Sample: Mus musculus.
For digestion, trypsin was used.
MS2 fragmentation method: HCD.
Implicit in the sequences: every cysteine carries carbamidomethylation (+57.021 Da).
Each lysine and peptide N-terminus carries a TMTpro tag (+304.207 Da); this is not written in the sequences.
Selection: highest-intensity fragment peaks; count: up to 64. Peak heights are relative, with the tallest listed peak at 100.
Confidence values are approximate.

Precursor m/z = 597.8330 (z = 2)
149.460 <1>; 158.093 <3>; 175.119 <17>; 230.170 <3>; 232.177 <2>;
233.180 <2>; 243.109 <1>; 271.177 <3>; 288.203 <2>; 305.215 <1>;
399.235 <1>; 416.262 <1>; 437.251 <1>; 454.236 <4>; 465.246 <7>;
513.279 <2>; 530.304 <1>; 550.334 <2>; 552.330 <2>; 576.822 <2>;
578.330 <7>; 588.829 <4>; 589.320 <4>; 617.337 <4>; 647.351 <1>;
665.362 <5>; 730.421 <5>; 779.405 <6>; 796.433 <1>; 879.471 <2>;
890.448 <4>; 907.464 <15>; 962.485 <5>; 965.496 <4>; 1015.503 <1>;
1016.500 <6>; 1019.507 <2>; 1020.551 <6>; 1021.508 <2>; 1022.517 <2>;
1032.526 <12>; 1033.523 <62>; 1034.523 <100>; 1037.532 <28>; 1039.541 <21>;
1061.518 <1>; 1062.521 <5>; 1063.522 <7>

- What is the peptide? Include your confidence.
    CISNQIR [secure, 99%]

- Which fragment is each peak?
  175.119 is y1, 288.203 is y2, 416.262 is y3, 530.304 is y4, 617.337 is y5, 730.421 is y6, 465.246 is b1, 578.330 is b2, 665.362 is b3, 779.405 is b4, 907.464 is b5, 1020.551 is b6, 158.093 is y1-NH3, 271.177 is y2-NH3, 399.235 is y3-NH3, 513.279 is y4-NH3, 647.351 is b3-H2O, 437.251 is a1, 550.334 is a2, 879.471 is a5, 588.829 is prec-H2O^2+, 589.320 is prec-NH3^2+, 305.215 is tag ion

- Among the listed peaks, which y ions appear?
  y1, y2, y3, y4, y5 and y6.

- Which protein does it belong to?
  Exocyst complex component 1 (Exoc1, Q8R3S6), residues 650 to 656.

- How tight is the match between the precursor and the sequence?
  From the calculated m/z, 597.8328, an error of +0.3 ppm follows.